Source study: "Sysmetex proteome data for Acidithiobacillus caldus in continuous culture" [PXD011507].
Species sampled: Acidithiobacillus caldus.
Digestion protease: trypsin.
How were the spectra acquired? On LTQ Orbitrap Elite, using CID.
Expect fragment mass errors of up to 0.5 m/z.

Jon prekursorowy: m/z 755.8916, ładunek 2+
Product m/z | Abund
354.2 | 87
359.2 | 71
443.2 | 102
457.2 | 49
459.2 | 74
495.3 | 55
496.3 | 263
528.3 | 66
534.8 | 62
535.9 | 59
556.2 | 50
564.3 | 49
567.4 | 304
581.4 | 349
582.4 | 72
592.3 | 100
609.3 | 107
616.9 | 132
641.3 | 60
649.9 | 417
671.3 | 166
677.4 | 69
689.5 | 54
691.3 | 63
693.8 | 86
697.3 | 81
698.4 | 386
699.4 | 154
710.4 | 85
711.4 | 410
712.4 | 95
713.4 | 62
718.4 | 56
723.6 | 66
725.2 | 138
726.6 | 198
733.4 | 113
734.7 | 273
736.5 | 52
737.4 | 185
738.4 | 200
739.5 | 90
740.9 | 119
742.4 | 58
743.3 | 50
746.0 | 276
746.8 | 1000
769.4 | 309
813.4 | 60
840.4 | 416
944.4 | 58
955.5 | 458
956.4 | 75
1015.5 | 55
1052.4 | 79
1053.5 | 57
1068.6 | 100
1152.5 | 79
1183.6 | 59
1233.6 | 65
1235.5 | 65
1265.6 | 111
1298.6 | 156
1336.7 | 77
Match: IVDDLDAAMAHIAR - 99%
Mods: none; Chemical formula: C64H107N19O21S; Error: +5.1 ppm; Intensity explained: 54%; Neutral mass: 1509.769 Da; Order taken from the database: I1-V2
Assigned peaks:
y3+: 359.2
b4+: 443.2
y4+: 496.3
a5+: 528.3
y10++: 534.8
b5+: 556.2
y5+: 567.4
y11++: 592.3
y12++: 649.9
b6+: 671.3
y6+: 698.4
b7+: 742.4
precursor-H2O++: 746.8
y7+: 769.4
b8+: 813.4
y8+: 840.4
b9+: 944.4
y9+: 955.5
y9+ isotope: 956.4
b10+: 1015.5
y10+: 1068.6
b11+: 1152.5
y11+: 1183.6
b12+: 1265.6
y12+: 1298.6
b13+: 1336.7